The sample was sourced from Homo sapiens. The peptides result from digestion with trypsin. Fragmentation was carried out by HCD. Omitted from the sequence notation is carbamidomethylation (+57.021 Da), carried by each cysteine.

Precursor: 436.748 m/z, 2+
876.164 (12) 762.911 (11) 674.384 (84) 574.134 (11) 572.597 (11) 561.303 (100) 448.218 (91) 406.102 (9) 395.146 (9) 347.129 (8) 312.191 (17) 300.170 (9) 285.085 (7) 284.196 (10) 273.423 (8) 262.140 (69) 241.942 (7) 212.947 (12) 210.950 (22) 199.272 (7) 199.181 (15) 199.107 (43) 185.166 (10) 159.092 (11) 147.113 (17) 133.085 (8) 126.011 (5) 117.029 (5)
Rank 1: (+42.01)-GVLLWDK
Match confidence: near certain
Modifications: acetylation on the N-terminus
Molecular formula: C42H65N9O11
Calculated mass: 871.4804 Da
Share of listed intensity explained: 72%
Organism: Homo sapiens
Observed mass: 871.481 Da
Fragment annotation: 147.113: y1 | 159.092: imm(W) | 199.107: b2 | 262.140: y2 | 284.196: a3 | 300.170: internal LW | 312.191: b3 | 448.218: y3 | 561.303: y4 | 674.384: y5